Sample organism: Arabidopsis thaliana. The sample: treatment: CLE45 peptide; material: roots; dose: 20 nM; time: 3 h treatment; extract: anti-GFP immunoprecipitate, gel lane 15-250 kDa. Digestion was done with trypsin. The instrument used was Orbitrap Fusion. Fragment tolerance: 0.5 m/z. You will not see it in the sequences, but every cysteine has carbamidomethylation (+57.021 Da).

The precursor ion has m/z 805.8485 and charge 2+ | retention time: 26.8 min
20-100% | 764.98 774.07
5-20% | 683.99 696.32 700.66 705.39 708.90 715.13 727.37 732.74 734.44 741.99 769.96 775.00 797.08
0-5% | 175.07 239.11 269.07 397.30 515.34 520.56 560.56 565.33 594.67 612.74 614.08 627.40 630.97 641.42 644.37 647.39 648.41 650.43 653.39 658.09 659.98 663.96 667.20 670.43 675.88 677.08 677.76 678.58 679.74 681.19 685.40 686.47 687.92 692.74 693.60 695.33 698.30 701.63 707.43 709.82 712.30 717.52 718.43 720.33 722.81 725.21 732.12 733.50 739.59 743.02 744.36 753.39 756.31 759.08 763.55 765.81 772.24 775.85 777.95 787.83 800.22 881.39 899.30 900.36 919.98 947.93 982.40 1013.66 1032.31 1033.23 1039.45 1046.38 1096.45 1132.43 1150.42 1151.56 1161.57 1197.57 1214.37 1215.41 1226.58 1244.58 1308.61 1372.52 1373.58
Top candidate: HTM[+15.9949]EGPDDM[+15.9949]PAHIK [probable]
Modified residues: oxidation on M3 and oxidation on M9; Elemental formula: C66H103N19O24S2; Theoretical neutral mass: 1609.6865 Da; Share of listed intensity explained: 11%; Bond coverage: 4 of 13
Ions assigned: 797.08 precursor-18^2+; 756.31 a7; 712.30 y6; 239.11 b2; 695.33 y6-17; 397.30 y3; 1372.52 y12; 1214.37 b11; 515.34 b4; 1373.58 y12 isotope; 1215.41 b11 isotope